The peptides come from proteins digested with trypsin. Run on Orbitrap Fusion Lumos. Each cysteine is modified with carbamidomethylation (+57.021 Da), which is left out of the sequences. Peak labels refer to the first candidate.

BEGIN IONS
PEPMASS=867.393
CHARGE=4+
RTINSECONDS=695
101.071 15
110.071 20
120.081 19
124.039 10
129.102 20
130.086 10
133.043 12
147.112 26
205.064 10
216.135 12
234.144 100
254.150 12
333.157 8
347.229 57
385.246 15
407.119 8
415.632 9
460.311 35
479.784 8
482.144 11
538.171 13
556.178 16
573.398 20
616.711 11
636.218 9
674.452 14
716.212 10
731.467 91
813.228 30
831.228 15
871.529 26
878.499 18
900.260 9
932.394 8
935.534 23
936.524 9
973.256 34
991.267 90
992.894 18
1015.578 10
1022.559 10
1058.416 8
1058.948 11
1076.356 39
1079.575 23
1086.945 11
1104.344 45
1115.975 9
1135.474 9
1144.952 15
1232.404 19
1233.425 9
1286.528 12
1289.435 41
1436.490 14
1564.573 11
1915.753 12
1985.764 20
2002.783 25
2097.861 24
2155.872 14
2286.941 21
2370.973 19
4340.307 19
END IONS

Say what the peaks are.
101.071 → immonium Q
110.071 → immonium H
120.081 → immonium F
129.102 → y1-H2O
130.086 → y1-NH3
133.043 → immonium C(cam)
147.112 → y1
205.064 → internal GM[Oxidation]
216.135 → y2-H2O
234.144 → y2
333.157 → internal QGF
347.229 → y3
385.246 → internal GTLL
407.119 → b6-H2O^2
460.311 → y4
538.171 → b4-H2O
556.178 → b4
573.398 → y5
616.711 → b9^2
636.218 → b10-H2O^2
674.452 → y6
716.212 → b5
731.467 → y7
813.228 → b6-H2O
831.228 → b6
871.529 → y9-CH4SO
878.499 → y8
935.534 → y9
973.256 → b7-H2O
991.267 → b7
992.894 → b16-H2O^2
1015.578 → y11-CH4SO
1022.559 → y10
1076.356 → a8
1079.575 → y11
1086.945 → b18^2
1104.344 → b8
1135.474 → b20-NH3^2
1232.404 → b9
1286.528 → b24-NH3^2
1289.435 → b10
1436.490 → b11
1564.573 → b12
1915.753 → b15
1985.764 → b16-NH3
2002.783 → b16
2097.861 → b17-H2O
2155.872 → b18-NH3
2286.941 → b20
2370.973 → b21-NH3

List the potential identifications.
ECEHCDCLQGFQLTHSLGGGTGSGM[Oxidation]GTLLISK (0.99)

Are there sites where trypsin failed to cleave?
There are none.

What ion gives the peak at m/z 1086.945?
Ion: b18^2. m/z: 1086.945. Corresponds to the first 18 residues (ECEHCDCLQGFQLTHSLG), charge 2+.

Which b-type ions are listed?
b4, b5, b6, b7, b8, b9, b10, b11, b12, b15, b16, b18 and b20.